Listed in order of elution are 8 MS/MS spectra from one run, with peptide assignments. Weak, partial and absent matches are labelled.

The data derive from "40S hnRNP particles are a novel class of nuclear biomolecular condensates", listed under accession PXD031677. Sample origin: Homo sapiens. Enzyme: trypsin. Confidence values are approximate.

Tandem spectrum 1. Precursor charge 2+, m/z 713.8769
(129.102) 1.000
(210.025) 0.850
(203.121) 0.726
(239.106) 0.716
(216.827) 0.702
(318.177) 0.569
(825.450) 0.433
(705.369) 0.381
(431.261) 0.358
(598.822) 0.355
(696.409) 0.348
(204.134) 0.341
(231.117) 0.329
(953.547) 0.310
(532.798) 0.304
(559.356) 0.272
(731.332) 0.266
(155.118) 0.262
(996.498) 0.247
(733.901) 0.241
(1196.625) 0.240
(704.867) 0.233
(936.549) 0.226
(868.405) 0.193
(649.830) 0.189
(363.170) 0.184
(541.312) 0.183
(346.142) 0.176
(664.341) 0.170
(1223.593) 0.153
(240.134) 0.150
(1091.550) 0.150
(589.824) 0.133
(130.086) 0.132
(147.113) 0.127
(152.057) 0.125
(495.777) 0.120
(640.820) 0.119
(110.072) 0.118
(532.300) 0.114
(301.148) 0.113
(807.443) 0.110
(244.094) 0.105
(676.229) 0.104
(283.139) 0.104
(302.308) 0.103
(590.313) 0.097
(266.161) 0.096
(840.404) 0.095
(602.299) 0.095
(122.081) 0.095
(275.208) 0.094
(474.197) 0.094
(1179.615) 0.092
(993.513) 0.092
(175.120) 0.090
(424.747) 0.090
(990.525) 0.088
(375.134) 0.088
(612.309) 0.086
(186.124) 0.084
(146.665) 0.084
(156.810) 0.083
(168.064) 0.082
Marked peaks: 129.102 y1-H2O, 203.121 a2, 318.177 y3, 825.450 y7, 705.369 parent-NH3++, 431.261 y4, 598.822 y10++, 696.409 y6, 204.134 y2, 231.117 b2, 953.547 y8, 532.798 y9-NH3++, 559.356 y5, 731.332 b6, 996.498 b8, 1196.625 y10, 704.867 parent-H2O++, 868.405 b7, 541.312 y9++, 346.142 b3, 664.341 y11++, 1091.550 b9-H2O, 589.824 y10-H2O++, 130.086 y1-NH3, 147.113 y1, 640.820 b11++, 110.072 immonium H, 532.300 y9-H2O++, 301.148 y3-NH3, 807.443 y7-H2O, 244.094 int DQ, 590.313 y10-NH3++, 266.161 int HK, 840.404 a7, 602.299 b5, 474.197 b4, 1179.615 y10-NH3, 375.134 int MDQ, 612.309 b10++, 186.124 y2-H2O
Hits:
1) VMDQKEHKLNGK (0.99)

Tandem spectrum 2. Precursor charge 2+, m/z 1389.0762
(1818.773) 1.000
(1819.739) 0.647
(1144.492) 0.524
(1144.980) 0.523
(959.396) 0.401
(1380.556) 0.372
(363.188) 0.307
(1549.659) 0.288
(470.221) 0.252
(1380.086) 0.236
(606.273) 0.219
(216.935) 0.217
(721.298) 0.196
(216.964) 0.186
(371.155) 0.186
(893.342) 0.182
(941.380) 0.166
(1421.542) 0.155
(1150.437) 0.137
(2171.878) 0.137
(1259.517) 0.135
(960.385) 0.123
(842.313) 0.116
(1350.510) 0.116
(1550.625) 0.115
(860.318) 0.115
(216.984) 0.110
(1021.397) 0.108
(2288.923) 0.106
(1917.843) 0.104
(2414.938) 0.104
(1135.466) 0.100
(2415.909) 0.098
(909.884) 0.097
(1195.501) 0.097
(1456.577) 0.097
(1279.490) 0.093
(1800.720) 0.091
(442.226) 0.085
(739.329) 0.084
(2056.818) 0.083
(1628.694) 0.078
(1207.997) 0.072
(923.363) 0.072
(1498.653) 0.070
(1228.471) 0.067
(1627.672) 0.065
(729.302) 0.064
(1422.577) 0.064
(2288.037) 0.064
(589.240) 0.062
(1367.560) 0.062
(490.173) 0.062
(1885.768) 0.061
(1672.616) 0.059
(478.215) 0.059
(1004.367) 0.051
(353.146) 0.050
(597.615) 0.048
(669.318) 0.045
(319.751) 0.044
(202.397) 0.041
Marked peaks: 1818.773 y17, 1144.492 y22++, 959.396 b10, 1380.556 parent-NH3++, 363.188 y3, 1549.659 y14, 470.221 int PGSEV, 1380.086 parent-H2O++, 606.273 y5, 721.298 y6, 371.155 int PGSE, 893.342 y8, 941.380 b10-H2O, 1421.542 y13, 1150.437 y10, 2171.878 b22, 1259.517 y24++, 842.313 b9-H2O, 1350.510 y12, 860.318 b9, 1021.397 y9, 1917.843 y18, 2414.938 b24, 1135.466 y22-H2O++, 909.884 y17++, 1279.490 y11, 1800.720 y17-H2O, 2056.818 b21, 1207.997 b24++, 1498.653 b16, 589.240 y5-NH3, 490.173 b5, 478.215 y4, 1004.367 y9-NH3
Hits:
1) SGDETPGSEVPGDKAAEEQGDDQDSEK (0.99)

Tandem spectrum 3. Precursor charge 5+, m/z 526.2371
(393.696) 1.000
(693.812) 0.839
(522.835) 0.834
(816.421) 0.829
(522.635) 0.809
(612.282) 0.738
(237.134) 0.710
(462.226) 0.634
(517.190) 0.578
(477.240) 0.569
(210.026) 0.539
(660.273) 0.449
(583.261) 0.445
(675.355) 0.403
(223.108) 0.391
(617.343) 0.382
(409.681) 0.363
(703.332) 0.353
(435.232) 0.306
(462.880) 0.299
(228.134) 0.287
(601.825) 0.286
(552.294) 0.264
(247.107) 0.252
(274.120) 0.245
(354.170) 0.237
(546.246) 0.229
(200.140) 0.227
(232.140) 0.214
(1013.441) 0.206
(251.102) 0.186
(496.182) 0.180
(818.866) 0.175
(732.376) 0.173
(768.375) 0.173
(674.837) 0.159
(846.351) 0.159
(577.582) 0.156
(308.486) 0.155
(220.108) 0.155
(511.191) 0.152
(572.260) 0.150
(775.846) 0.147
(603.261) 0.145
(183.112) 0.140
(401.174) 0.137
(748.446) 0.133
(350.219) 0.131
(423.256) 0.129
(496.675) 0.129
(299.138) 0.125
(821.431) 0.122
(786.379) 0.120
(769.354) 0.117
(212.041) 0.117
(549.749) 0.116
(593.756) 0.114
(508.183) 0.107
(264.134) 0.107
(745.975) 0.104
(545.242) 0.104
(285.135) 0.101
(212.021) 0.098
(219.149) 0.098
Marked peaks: 393.696 y6++, 693.812 y10++, 522.835 parent-NH3^5, 522.635 parent-H2O^5, 612.282 y9++, 462.226 y7++, 660.273 b5-NH3, 223.108 int SY-CO, 462.880 y10+++, 274.120 b2-H2O, 354.170 y8+++, 546.246 y12+++, 251.102 int SY, 818.866 y12++, 768.375 y6-H2O, 846.351 b6-NH3, 308.486 y7+++, 572.260 int NRDW, 786.379 y6, 769.354 y6-NH3, 264.134 a2, 545.242 b4-NH3
Hits:
1) QYNRDWQSYYYHHPQDRDR (0.90)

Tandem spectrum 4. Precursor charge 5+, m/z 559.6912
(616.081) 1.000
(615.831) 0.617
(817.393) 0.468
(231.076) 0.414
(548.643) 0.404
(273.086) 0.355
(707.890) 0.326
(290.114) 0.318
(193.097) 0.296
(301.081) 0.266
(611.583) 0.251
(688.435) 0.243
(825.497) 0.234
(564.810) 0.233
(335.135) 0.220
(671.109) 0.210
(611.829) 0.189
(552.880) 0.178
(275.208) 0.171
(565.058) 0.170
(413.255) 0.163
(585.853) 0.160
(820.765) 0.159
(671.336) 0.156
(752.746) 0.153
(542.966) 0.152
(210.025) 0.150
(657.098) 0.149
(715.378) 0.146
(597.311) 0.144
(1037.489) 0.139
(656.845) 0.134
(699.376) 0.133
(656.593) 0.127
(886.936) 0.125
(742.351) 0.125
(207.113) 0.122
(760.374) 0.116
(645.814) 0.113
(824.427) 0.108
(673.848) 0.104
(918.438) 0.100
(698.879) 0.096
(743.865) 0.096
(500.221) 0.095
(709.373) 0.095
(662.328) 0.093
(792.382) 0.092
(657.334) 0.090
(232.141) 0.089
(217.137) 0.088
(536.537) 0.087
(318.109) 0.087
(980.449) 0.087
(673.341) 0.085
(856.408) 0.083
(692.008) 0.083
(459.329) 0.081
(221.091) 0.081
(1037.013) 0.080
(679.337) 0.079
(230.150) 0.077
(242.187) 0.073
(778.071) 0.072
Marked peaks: 548.643 y14+++, 707.890 y12++, 688.435 y6, 825.497 y7, 335.135 b3, 275.208 y2, 413.255 y7++, 585.853 y10++, 820.765 y21+++, 752.746 y19+++, 699.376 y12-NH3++, 698.879 y12-H2O++, 500.221 int NRND, 318.109 b3-NH3, 459.329 y4, 230.150 y6+++
Hits:
1) NGYGFINRNDTKEDVFVHQTAIKK (0.90)

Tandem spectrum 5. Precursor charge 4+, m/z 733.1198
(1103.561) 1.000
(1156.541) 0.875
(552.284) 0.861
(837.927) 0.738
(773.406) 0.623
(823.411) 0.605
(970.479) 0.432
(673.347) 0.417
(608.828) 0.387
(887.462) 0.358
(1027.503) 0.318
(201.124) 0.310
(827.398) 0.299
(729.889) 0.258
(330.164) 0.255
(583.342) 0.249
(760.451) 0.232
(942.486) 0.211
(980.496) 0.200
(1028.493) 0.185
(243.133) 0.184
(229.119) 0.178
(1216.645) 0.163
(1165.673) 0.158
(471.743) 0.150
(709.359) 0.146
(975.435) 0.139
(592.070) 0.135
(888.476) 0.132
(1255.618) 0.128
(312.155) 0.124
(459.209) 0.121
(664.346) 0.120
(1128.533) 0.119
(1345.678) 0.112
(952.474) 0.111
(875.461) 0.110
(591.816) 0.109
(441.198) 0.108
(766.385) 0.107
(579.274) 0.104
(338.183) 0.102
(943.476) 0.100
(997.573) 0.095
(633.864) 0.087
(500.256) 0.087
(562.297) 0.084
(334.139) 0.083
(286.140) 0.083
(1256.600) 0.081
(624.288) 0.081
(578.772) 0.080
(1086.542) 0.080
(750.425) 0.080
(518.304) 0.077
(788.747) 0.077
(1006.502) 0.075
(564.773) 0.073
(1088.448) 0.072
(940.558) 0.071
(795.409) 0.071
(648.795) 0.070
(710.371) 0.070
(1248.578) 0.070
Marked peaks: 1103.561 y9, 1156.541 b10, 552.284 y9++, 837.927 y14++, 773.406 y13++, 823.411 b7, 970.479 b8, 673.347 y11++, 608.828 y10++, 887.462 y15++, 1027.503 b9, 201.124 int SI, 729.889 y12++, 330.164 int ESI, 760.451 y6, 942.486 a8, 980.496 y17++, 243.133 int IE, 229.119 int EV, 1216.645 y10, 709.359 b5, 1255.618 b11, 312.155 int ESI-H2O, 459.209 int ESIE, 664.346 y11-H2O++, 1345.678 y11, 952.474 b8-H2O, 875.461 y7, 766.385 b6, 579.274 b10++ isotope, 943.476 y16-NH3++, 562.297 b4, 334.139 int FGE, 286.140 int GEV, 578.772 b10++, 1086.542 y9-NH3, 518.304 y4, 1006.502 y8, 795.409 a7, 1248.578 b22-NH3++
Hits:
1) IREYFGGFGEVESIELPMDNKTNKR (0.99)

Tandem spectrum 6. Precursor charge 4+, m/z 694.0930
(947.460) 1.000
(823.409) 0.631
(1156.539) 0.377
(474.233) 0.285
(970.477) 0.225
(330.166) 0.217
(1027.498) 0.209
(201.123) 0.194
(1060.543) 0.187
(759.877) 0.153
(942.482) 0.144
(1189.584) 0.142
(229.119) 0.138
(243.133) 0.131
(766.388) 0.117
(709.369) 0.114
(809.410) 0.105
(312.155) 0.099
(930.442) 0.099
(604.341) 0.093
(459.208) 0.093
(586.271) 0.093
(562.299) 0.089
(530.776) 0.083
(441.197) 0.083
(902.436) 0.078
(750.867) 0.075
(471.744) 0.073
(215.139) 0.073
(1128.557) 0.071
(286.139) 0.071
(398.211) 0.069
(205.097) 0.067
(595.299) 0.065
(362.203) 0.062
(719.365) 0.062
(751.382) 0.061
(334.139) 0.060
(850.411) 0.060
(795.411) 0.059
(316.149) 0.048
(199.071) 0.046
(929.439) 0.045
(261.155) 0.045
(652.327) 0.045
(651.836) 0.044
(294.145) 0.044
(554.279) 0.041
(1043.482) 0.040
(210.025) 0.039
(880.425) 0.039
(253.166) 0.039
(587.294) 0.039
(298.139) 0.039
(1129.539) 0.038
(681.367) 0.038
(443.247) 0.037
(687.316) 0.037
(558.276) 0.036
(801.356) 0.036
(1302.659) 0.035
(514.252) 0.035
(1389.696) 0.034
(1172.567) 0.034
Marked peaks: 947.460 y8, 823.409 b7, 1156.539 b10, 474.233 y8++, 970.477 b8, 330.166 int ESI, 1027.498 b9, 201.123 int SI, 1060.543 y9, 759.877 y13++, 942.482 a8, 1189.584 y10, 229.119 int EV, 243.133 int IE, 766.388 b6, 709.369 b5, 809.410 y14++, 312.155 int ESI-H2O, 930.442 y8-NH3, 604.341 y5, 459.208 int ESIE, 562.299 b4, 530.776 y9++, 902.436 y16++, 750.867 y13-H2O++, 215.139 int IE-CO, 286.139 int GEV, 205.097 int FG, 595.299 y10++, 362.203 y3, 719.365 y6, 334.139 int FGE, 850.411 y7, 795.411 a7, 316.149 int VES, 261.155 y2, 651.836 y11++, 253.166 b2-NH3, 298.139 int VES-H2O, 681.367 a5, 443.247 int SIEL, 687.316 int PMDNKT, 1302.659 y11, 514.252 b9++, 1389.696 y12, 1172.567 y10-NH3
Hits:
1) IREYFGGFGEVESIELPMDNKTNK (0.99)

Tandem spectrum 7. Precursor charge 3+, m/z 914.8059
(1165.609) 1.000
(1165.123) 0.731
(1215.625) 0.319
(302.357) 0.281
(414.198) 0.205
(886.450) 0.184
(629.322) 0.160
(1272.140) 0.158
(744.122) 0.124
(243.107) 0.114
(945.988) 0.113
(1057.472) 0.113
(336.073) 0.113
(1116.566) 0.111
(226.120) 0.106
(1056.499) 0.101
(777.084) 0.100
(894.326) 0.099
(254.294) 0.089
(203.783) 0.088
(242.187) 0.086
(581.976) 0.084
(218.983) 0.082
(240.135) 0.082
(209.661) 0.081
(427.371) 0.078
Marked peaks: 1165.609 b11, 1165.123 y19++, 1215.625 y20++, 414.198 b4, 945.988 y15++, 1116.566 y18++, 226.120 int PQ, 242.187 int LK
Hits:
1) SPQTPELVEALAFREWTC(+57.02)PNLKR (0.60)
2) another sequence or form (0.40)

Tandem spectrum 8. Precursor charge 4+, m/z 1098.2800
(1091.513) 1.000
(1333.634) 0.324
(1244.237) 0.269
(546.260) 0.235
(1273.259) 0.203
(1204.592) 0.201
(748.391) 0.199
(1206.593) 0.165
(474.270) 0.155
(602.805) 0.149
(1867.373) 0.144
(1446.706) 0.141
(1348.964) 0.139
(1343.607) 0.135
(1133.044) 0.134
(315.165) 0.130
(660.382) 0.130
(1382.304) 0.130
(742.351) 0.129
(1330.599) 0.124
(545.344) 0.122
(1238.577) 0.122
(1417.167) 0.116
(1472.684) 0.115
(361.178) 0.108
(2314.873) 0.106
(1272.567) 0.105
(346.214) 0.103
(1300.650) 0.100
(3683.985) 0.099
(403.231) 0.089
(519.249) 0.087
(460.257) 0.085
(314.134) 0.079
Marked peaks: 1091.513 y9, 1333.634 y11, 1244.237 y32+++, 546.260 y9++, 1273.259 y33+++, 1204.592 y10, 748.391 y6, 602.805 y10++, 1446.706 y12, 1348.964 y36+++, 1343.607 y23-NH3++, 315.165 y5-H2O++, 1472.684 b27++, 346.214 b3, 403.231 b4, 519.249 y4, 460.257 b5, 314.134 int PDT
Hits:
1) VFVGGLSPDTSEEQIKEYFGAFGEIENIELPMDTKTNER (0.90)